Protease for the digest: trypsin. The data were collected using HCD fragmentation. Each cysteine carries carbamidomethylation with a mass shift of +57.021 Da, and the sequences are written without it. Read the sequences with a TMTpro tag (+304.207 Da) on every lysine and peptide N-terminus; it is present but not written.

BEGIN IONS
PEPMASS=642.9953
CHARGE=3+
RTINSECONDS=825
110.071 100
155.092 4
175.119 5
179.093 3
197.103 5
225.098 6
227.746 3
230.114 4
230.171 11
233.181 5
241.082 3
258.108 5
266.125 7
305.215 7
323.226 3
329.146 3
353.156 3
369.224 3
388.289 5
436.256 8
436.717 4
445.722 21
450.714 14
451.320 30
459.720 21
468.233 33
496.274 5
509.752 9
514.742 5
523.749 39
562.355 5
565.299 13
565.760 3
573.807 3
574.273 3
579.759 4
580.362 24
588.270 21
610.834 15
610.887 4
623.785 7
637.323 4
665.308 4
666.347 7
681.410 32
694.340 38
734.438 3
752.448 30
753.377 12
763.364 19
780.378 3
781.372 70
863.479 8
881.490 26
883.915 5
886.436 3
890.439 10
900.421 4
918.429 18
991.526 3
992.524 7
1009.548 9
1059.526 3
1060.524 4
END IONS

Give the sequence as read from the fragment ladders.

In neutral form, the 3+ precursor at m/z 642.9953 has a mass of 1925.964 Da.

y series read C-terminus first; origin at water plus a proton (19.018):
y1 451.320: +432.302 = K(+304.21)
y2 580.362: +129.042 = E
y3 681.410: +101.048 = T
y4 752.448: +71.038 = A
y5 881.490: +129.042 = E
y6 1009.548: +128.058 = Q
End of the y ladder to MH+: 917.42 = an unresolved gap

In the b series, reading runs from the N-terminus and begins at a proton (1.007):
b1 436.256: +435.249 = M with the terminal +304.21
b2 565.299: +129.043 = E
b3 694.340: +129.041 = E
b4 781.372: +87.032 = S
b5 918.429: +137.057 = H

Spectrum assigned to MEESHQEATEK (calc. 1925.965 Da).

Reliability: very high, 99%
Matched peaks:
451.320 → y1
580.362 → y2
681.410 → y3
752.448 → y4
881.490 → y5
1009.548 → y6
573.807 → y7(2+)
436.256 → b1
565.299 → b2
694.340 → b3
781.372 → b4
918.429 → b5
459.720 → b5(2+)
523.749 → b6(2+)
588.270 → b7(2+)
623.785 → b8(2+)
562.355 → y2-18
734.438 → y4-18
863.479 → y5-18
992.524 → y6-17
496.274 → y6-18(2+)
763.364 → b4-18
900.421 → b5-18
450.714 → b5-18(2+)
514.742 → b6-18(2+)
579.759 → b7-17(2+)
665.308 → b9-18(2+)
666.347 → a3
753.377 → a4
890.439 → a5
637.323 → precursor-17(3+)
197.103 → int(SH-28)
225.098 → int(SH)
230.114 → int(QE-28)
258.108 → int(QE)
266.125 → int(HQ)
329.146 → int(QEA)
353.156 → int(SHQ)
110.071 → H immonium
305.215 → cleaved tag